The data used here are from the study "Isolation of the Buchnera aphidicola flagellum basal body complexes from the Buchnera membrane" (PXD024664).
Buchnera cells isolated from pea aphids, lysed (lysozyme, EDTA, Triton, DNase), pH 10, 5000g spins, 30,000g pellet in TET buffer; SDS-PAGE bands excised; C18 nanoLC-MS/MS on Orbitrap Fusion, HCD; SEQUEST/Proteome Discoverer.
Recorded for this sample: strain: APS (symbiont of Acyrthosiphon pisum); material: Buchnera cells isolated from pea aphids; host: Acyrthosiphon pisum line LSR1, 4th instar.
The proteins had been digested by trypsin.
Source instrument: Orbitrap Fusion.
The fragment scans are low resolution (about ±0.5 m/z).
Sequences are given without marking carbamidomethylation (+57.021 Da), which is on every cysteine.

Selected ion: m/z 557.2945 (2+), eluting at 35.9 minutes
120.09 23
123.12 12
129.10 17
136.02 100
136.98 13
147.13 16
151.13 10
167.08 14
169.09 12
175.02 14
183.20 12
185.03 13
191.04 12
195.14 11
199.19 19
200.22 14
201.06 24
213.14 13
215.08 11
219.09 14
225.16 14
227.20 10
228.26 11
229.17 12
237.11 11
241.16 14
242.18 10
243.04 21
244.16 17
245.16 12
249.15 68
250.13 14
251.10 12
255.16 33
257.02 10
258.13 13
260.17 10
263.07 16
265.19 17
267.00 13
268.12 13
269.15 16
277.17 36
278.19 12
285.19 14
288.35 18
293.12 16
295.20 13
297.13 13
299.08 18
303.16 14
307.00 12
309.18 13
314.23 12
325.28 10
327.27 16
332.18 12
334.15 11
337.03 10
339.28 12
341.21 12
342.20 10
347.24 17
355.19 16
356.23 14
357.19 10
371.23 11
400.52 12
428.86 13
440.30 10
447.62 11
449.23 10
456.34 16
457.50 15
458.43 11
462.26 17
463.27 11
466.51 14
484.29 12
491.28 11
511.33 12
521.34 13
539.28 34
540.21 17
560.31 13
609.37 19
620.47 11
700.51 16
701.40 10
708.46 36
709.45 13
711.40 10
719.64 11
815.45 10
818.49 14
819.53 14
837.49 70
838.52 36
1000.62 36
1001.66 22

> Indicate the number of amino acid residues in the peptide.
Number of residues: 9.

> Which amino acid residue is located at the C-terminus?
K, lysine.

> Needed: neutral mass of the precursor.
1112.574 Da = 2 × (m/z − 1.00728).

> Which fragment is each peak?
ion	m/z
y1	147.13
y2	260.17
y3	347.24
y4	462.26
y5	609.37
y6	708.46
y7	837.49
y8	1000.62
b2	277.17
y1-H2O	129.10
a2	249.15
F immonium	120.09
Y immonium	136.02
y6 13C	709.45
y7 13C	838.52
y8 13C	1001.66

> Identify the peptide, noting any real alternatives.
IYEVFDSIK
Reliability: 99%

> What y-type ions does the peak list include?
y1, y2, y3, y4, y5, y6, y7 and y8.

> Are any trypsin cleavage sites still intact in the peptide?
Missed sites: 0.